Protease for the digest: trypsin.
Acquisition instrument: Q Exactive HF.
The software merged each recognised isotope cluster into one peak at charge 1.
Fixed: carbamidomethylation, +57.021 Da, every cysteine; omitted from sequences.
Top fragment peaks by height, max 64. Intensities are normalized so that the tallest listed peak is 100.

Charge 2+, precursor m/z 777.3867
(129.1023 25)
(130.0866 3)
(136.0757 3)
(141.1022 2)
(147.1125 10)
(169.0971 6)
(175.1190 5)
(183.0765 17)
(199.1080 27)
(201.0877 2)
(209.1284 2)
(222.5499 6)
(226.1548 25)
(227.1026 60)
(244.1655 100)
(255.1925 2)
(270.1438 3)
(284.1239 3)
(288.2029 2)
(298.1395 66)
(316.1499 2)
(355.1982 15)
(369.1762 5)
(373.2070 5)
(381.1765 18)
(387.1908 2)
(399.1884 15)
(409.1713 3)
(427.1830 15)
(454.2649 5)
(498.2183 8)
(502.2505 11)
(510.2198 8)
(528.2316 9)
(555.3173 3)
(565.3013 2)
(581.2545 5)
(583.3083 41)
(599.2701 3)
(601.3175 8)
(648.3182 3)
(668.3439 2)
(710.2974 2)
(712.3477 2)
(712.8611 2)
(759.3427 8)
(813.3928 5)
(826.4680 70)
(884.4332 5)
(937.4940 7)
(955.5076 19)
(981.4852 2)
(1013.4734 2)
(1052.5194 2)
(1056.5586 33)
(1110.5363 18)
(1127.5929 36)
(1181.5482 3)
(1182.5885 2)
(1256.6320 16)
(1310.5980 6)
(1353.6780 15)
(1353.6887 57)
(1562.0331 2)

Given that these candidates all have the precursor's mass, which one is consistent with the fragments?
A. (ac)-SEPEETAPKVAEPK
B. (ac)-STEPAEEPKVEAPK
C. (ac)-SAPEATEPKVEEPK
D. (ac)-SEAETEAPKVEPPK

Choice C ((ac)-SAPEATEPKVEEPK).

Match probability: 99%
Matched peaks: y2 244.1655; y7 826.4680; b3 298.1395; PE internal 227.1026; y12 1353.6887; y5-H2O 583.3083; y10 1127.5929; y9 1056.5586; PE-CO internal 199.1080; y2-H2O 226.1548; y1-H2O 129.1023; y8 955.5076; b2-H2O 183.0765; y11 1256.6320; b4 427.1830; y3-H2O 355.1982; a4 399.1884; y4 502.2505; y1 147.1125; PEATE internal 528.2316; b5 498.2183; y5 601.3175; y8-H2O 937.4940; AP internal 169.0971; b12 1310.5980; y3 373.2070; EPKV internal 454.2649; b6-H2O 581.2545; APEA internal 369.1762; b6 599.2701; a3 270.1438; y1-NH3 130.0866; b4-H2O 409.1713; AP-CO internal 141.1022; y12-H2O^2 668.3439; b2 201.0877; y13^2 712.8611; b7-H2O 710.2974; b10 1052.5194